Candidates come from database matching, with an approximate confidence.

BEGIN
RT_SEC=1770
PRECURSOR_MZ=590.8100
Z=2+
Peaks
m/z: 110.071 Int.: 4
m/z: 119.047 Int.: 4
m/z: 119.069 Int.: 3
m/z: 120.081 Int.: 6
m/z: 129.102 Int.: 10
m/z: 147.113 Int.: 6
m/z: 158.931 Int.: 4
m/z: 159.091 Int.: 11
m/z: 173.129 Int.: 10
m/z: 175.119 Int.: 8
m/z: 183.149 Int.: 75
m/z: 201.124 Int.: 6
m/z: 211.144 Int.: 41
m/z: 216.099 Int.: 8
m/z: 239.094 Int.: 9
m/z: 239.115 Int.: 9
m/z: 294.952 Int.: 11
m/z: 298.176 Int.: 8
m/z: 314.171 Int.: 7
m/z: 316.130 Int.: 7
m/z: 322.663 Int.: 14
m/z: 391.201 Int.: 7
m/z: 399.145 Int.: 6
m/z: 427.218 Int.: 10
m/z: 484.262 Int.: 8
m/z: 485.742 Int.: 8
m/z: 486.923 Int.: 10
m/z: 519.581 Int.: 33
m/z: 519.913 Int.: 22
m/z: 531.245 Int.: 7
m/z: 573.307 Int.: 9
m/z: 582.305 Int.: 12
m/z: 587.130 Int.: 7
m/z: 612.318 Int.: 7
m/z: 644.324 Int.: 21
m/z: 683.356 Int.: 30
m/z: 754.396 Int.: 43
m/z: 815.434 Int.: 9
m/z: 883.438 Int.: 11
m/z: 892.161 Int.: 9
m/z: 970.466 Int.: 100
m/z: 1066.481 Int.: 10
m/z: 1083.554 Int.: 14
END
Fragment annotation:
110.071  immonium H
173.129  int LS-28
175.119  y1
183.149  a2
201.124  int LS
211.144  b2
239.115  int HT
298.176  b3
427.218  b4
484.262  y4
485.742  y9^2+
612.318  y5
683.356  y6
754.396  y7
883.438  y8
970.466  y9
1083.554  y10
Potential peptides:
- PLSEAAQAHTR (firm, 99%)
Modifications: none; Precursor error: +4.9 ppm; Protein match: E3 ubiquitin-protein ligase BRE1B (RNF40, O75150); Position in protein: 221-231; Measured neutral mass: 1179.605 Da

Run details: Organism(s): Homo sapiens. Peptides were fragmented with HCD.